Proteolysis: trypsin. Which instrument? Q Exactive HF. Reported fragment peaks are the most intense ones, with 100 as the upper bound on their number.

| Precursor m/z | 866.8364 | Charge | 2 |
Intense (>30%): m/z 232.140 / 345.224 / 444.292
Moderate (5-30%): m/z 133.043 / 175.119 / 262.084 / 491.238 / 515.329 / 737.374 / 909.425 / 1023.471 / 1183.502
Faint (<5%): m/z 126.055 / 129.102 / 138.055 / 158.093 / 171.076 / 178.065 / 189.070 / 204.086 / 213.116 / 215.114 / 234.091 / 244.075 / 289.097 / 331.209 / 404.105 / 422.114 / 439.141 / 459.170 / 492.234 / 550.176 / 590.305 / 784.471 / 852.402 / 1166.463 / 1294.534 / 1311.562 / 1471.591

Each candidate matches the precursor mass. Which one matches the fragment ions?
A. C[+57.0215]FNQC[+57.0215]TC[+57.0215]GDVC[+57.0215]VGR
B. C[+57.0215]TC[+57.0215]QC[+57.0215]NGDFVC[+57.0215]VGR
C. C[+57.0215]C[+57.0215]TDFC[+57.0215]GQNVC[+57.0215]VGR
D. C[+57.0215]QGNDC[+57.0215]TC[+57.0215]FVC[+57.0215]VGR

B
The matched b and y ions number 5 for A, 15 for B, 7 for C and 7 for D.

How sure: 99%
What each peak is: y1 = 175.119 | y2 = 232.140 | y3 = 331.209 | y4 = 491.238 | y5 = 590.305 | y6 = 737.374 | y7 = 852.402 | y8 = 909.425 | y9 = 1023.471 | y10 = 1183.502 | y11 = 1311.562 | y12 = 1471.591 | b2 = 262.084 | b3 = 422.114 | b4 = 550.176 | y1-NH3 = 158.093 | y2-NH3 = 215.114 | y10-NH3 = 1166.463 | y11-NH3 = 1294.534 | b2-H2O = 244.075 | b3-H2O = 404.105 | a1 = 133.043 | a2 = 234.091 | internal C[+57.0215]Q = 289.097